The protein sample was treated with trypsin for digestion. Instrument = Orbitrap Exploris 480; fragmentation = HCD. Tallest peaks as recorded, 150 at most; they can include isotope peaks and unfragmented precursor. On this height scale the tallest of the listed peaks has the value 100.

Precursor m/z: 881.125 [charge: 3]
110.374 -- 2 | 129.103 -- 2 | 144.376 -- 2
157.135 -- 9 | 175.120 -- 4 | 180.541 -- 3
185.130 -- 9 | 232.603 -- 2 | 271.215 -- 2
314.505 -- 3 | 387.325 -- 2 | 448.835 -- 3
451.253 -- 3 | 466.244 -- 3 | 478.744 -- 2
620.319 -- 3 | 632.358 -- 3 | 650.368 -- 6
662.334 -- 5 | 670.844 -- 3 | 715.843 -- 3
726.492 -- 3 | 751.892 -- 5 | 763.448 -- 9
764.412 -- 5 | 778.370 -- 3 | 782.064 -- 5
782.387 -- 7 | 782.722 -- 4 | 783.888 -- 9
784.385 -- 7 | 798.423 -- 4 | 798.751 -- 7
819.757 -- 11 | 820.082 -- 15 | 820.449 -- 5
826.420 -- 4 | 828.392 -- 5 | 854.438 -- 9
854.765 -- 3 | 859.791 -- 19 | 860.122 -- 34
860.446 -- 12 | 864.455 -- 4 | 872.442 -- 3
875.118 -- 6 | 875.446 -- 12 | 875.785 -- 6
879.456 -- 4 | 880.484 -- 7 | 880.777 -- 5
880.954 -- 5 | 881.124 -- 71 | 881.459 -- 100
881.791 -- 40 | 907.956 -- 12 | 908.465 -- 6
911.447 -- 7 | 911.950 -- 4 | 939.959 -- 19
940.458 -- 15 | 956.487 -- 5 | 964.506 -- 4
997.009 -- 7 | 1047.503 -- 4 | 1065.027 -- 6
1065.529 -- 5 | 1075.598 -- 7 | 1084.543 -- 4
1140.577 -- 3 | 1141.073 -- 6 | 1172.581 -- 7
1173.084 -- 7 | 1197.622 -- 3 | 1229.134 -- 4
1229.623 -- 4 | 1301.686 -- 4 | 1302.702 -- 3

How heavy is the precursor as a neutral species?
By the relation M = (m/z − 1.00728) × 3, M is 2640.353 Da.

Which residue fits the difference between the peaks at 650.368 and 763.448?
The spacing of 113.080 matches leucine or isoleucine (L/I), whose residue mass is 113.084.

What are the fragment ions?
157.14 a2+ | 175.12 y1+ | 185.13 b2+ | 478.74 y7++ | 632.36 b7-H2O+ | 650.37 b7+ | 662.33 y10-NH3++ | 670.84 y10++ | 751.89 y12-CH4SO++ | 763.45 b8+ | 783.89 y12++ | 784.39 y12++ 13C | 828.39 y6+ | 859.79 p-CH4SO+++ | 860.12 p-CH4SO+++ 13C | 875.12 p-H2O+++ | 875.45 p-NH3+++ | 875.79 p-NH3+++ 13C | 881.12 p+++ | 881.46 p+++ 13C | 881.79 p+++ 13C2 | 907.96 y16-CH4SO++ | 908.47 y16-CH4SO++ 13C | 911.45 y15++ | 911.95 y15++ 13C | 939.96 y16++ | 940.46 y16++ 13C | 956.49 y7+ | 1065.03 y18++ | 1065.53 y18++ 13C | 1075.60 b12+ | 1084.54 y8+ | 1140.58 y21-CH4SO++ | 1141.07 y21-CH4SO++ 13C | 1172.58 y21++ | 1173.08 y21++ 13C | 1229.13 y22++ | 1301.69 b14+

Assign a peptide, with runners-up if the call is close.
* AIIGGTHLGPASPEQQQKTM(ox)EYLR (very strong, 99%)

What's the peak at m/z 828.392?
What appears at m/z 828.392 is y6+, namely the last 6 residues (TMEYLR), charge 1+.

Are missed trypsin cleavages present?
Cleavage did not occur after K18; the total is 1.